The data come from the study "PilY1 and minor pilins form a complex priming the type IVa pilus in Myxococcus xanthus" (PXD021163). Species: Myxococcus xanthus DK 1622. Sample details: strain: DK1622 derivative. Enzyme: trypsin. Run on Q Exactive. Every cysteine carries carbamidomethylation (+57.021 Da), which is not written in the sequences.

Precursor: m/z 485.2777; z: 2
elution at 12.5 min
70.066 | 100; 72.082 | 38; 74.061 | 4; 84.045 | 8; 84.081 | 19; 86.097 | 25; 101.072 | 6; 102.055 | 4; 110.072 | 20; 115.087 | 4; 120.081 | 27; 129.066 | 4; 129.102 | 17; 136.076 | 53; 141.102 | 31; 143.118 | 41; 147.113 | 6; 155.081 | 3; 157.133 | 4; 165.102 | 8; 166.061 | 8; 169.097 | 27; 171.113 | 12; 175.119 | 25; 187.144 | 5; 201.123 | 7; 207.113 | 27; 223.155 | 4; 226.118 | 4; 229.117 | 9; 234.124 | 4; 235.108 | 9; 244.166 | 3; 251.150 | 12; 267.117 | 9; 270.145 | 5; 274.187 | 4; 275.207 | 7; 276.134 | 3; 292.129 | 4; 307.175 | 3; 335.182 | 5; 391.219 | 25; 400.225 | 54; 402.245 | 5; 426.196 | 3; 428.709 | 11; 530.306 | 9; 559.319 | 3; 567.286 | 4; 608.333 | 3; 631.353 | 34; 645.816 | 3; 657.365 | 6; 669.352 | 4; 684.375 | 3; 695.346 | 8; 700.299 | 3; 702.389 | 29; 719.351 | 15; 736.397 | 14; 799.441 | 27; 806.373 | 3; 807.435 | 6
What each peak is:
- 175.119: y1
- 274.187: y2
- 402.245: y3
- 530.306: y4
- 631.353: y5
- 702.389: y6
- 799.441: y7
- 400.225: y7^2
- 171.113: b2
- 307.175: y5-18^2
- 684.375: y6-18
- 391.219: y7-18^2
- 143.118: a2
- 141.102: PA-28 internal
- 169.097: PA internal
- 270.145: PAT internal
- 70.066: imm P
- 72.082: imm V
- 74.061: imm T
- 84.045: imm Q-17
- 101.072: imm Q
Suggested sequence: AVPATQQVR
Match confidence: firm, 99%
Formula: C41H72N14O13
Backbone bonds with an ion: 7 of 8
From protein: DUF962 domain-containing protein (MXAN_7064, Q1CWP6)
Position in protein: 119-127
Organism: Myxococcus xanthus
Stretches of unproven order: A1-V2